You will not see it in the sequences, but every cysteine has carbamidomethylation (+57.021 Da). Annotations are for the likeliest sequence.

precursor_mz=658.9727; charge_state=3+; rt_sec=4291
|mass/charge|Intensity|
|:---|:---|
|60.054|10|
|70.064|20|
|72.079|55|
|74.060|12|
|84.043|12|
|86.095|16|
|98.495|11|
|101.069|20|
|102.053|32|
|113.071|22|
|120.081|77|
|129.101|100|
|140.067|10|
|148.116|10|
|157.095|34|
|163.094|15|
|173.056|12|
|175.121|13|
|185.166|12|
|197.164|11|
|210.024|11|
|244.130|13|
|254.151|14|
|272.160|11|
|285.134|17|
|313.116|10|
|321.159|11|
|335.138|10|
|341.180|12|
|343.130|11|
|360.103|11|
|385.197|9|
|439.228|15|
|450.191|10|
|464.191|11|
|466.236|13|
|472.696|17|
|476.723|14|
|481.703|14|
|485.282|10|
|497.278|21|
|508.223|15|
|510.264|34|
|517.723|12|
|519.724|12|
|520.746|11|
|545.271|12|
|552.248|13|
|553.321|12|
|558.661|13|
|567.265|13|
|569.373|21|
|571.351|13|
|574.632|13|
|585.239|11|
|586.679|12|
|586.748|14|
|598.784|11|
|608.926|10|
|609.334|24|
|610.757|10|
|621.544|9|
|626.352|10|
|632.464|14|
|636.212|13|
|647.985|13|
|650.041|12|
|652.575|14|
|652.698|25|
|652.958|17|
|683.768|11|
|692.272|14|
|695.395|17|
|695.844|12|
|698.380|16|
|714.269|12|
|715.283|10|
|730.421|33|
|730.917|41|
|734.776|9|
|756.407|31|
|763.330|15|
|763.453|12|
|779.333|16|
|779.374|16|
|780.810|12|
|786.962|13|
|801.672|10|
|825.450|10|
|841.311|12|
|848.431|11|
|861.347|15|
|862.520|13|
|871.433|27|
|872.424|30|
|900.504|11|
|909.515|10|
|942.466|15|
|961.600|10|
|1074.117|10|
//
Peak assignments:
* 175.121 = y1 +R
* 439.228 = y3 +TY
* 510.264 = y4 +A
* 609.334 = y5 +V
* 756.407 = y6 +F
* 871.433 = y7 +D
* 942.466 = y8 +A
* 695.844 = y12(2+)
* 285.134 = b2 +FH
* 585.239 = b5 +NGE
* 861.347 = b7 +EF
* 481.703 = b8(2+) +T
* 321.159 = y2-NH3
* 472.696 = b8-H2O(2+)
* 508.223 = b9-H2O(2+)
* 652.958 = prec-H2O(3+)
* 254.151 = int(VAT-H2O)
* 272.160 = int(VAT)
* 72.079 = V immonium
* 74.060 = T immonium
* 84.043 = E-H2O immonium
* 102.053 = E immonium
* 120.081 = F immonium
Peptide: FHNGEEFTAADFVATYR
Match confidence: almost certain
Lower-ranked matches: none
Elemental formula: C90H123N23O28 | Monoisotopic mass: 1973.8908 Da | Matched intensity: 30% | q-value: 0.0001 | Species: Haloferax mediterranei
Probably co-isolated: GVSGTIAAEQVVVGHPALLR, charge 3, m/z 658.71; its peaks: b2 157.095, b3 244.130, y5 569.373, y7 763.453, y8 862.520

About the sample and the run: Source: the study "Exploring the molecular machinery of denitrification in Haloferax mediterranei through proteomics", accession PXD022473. The sample derives from Haloferax mediterranei ATCC 33500. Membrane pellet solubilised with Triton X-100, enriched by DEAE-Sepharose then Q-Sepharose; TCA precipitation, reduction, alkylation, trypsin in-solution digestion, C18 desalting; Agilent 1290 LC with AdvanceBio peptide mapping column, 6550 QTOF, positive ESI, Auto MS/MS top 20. The peptides come from proteins digested with trypsin. Precursor fragmentation: CID.